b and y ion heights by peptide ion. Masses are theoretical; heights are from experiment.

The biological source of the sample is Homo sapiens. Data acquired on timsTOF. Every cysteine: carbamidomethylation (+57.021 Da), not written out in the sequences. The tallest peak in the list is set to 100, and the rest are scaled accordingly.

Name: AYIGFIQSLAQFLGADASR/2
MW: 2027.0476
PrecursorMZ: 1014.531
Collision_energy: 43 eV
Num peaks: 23
262.151 27 y2
348.192 40 b3
405.213 46 b4
448.215 21 y4
519.252 51 y5
552.282 100 b5
576.274 67 y6
665.366 43 b6
689.358 48 y7
793.424 70 b7
836.426 58 y8
880.456 28 b8
964.485 50 y9
993.540 52 b9
1035.522 40 y10
1064.578 36 b10
1148.606 35 y11
1192.636 19 b11
1235.638 60 y12
1339.704 64 b12
1363.696 52 y13
1509.810 29 b14
1623.849 29 y15

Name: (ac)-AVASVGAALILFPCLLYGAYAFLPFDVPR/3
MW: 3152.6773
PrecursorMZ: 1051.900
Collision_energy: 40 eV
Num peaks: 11
371.240 39 y3
648.343 61 y11^2
669.357 28 b8
1061.578 22 y9
1073.545 43 y18^2
1186.629 59 y20^2
1243.171 100 y21^2
1278.690 54 y22^2
1295.678 36 y11
1392.253 68 y25^2
1435.769 36 y26^2

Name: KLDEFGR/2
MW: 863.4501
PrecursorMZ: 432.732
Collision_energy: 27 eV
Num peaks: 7
232.140 27 y2
357.213 17 b3
379.209 30 y3
486.256 19 b4
508.251 26 y4
623.278 100 y5
736.362 77 y6

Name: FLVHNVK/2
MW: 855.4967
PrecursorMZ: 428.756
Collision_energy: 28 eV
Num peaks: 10
246.181 6 y2
261.160 19 b2
360.224 20 y3
360.228 15 b3
497.283 33 y4
497.287 29 b4
596.352 100 y5
611.330 13 b5
709.436 54 y6
710.398 9 b6

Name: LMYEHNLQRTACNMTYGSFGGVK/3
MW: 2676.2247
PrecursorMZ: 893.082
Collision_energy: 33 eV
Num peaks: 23
246.181 3 y2
360.224 4 y4
507.293 2 y5
515.245 1 b8^2
523.752 2 y10^2
537.238 2 b4
674.297 1 b5
746.832 1 y14^2
788.340 2 b6
816.375 100 b13^2
824.882 2 y15^2
888.911 1 y16^2
901.424 2 b7
915.457 2 y9
1029.482 2 b8
1046.498 5 y10
1085.977 2 b18^2
1159.511 2 b19^2
1160.541 1 y11
1216.533 3 b21^2
1217.057 2 y21^2
1266.067 2 b22^2
1631.742 1 b13

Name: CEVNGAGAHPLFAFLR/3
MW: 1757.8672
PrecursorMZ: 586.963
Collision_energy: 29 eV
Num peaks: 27
290.081 54 b2
327.192 8 y5^2
389.149 33 b3
435.271 15 y3
448.688 40 b9^2
500.790 18 y8^2
503.192 39 b4
506.309 33 y4
553.756 31 b11^2
560.213 14 b5
564.819 54 y10^2
600.338 33 y11^2
628.849 40 y12^2
631.250 21 b6
653.377 13 y5
685.870 35 y13^2
688.272 20 b7
735.404 100 y14^2
759.309 24 b8
766.461 11 y6
799.926 36 y15^2
863.514 34 y7
896.368 26 b9
1000.573 27 y8
1071.610 14 y9
1128.631 28 y10
1199.668 17 y11

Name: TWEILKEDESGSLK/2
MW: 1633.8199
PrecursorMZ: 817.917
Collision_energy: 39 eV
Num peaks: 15
288.134 36 b2
404.250 36 y4
417.177 100 b3
491.282 43 y5
530.261 64 b4
620.325 70 y6
643.345 25 b5
735.352 77 y7
864.395 38 y8
900.483 36 b7
992.490 34 y9
1015.509 66 b8
1105.573 46 y10
1218.658 26 y11
1347.700 31 y12

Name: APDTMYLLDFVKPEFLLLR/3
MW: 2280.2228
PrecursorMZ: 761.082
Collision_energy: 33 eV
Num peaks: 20
385.172 50 b4
508.319 77 y8^2
516.212 39 b5
679.276 39 b6
688.900 87 y11^2
745.443 72 y12^2
746.381 80 b13^2
790.482 58 y6
792.360 100 b7
801.984 68 y13^2
810.903 88 b14^2
883.516 55 y14^2
887.535 44 y7
905.444 34 b8
940.979 69 b16^2
949.036 61 y15^2
999.560 34 y16^2
1020.471 41 b9
1057.074 26 y17^2
1167.539 36 b10

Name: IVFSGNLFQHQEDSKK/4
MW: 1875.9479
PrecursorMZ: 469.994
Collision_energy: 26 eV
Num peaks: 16
213.160 29 b2
362.240 54 y3
436.217 32 y7^2
504.282 100 b5
573.781 38 y9^2
606.309 23 y5
618.325 27 b6
630.323 51 y10^2
687.344 73 y11^2
715.855 49 y12^2
731.409 36 b7
734.368 27 y6
759.371 49 y13^2
871.427 31 y7
999.485 55 y8
1146.554 24 y9

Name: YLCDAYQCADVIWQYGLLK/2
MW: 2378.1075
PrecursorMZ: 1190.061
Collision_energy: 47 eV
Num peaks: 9
430.302 56 y4
623.249 100 b5
721.424 62 y6
907.504 37 y7
914.371 83 b7
1020.588 77 y8
1234.683 26 y10
1305.720 32 y11
1465.751 55 y12

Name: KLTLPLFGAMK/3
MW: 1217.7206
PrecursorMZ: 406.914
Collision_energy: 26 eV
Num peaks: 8
343.234 69 b3
406.212 23 y4
456.318 58 b4
553.280 38 y5
553.371 97 b5
666.364 37 y6
666.455 54 b6
763.417 100 y7

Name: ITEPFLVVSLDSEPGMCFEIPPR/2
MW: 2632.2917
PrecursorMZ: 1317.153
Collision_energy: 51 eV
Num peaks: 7
369.224 100 y3
758.420 23 y6
800.455 26 b7
899.524 32 b8
1099.640 31 b10
1203.565 39 y10
1430.741 25 b13